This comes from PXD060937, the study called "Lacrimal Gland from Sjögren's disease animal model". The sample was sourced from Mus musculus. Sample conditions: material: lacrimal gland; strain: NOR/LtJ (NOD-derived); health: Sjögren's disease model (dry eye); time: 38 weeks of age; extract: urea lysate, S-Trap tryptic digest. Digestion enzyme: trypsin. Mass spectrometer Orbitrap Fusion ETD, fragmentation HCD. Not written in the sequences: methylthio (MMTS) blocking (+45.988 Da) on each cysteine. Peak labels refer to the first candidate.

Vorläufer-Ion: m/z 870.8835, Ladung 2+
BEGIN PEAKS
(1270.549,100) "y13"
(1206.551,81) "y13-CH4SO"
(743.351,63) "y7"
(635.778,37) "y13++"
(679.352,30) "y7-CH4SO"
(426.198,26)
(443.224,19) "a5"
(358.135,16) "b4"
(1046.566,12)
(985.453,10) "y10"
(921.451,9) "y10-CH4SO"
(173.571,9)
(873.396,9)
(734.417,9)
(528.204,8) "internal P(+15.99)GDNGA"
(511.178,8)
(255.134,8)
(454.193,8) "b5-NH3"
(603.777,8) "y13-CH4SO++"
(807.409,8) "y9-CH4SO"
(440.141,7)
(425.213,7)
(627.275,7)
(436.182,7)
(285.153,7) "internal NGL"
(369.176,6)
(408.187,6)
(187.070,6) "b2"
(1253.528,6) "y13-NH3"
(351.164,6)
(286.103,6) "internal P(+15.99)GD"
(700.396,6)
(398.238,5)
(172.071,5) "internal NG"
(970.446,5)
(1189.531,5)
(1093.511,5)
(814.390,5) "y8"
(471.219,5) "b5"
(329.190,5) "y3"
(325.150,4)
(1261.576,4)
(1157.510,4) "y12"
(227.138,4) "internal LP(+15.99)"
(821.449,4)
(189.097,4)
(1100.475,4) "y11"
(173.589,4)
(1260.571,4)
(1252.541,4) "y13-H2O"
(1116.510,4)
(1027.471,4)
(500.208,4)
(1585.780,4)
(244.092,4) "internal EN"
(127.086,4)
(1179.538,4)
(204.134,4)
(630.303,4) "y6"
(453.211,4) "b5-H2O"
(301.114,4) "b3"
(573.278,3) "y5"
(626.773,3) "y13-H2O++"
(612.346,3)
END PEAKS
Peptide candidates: {"GENGLP(+15.99)GDNGAP(+15.99)GPM(+15.99)GPR": 0.60, "GENGLP(+15.99)GDNGAP(+15.99)GP(+15.99)MGPR": 0.25, "something unlisted": 0.15}
Positional isomers that this scan does not fully resolve.
Protein match: Collagen alpha-1(III) chain (Col3a1, P08121)
Neutral mass: 1739.752 Da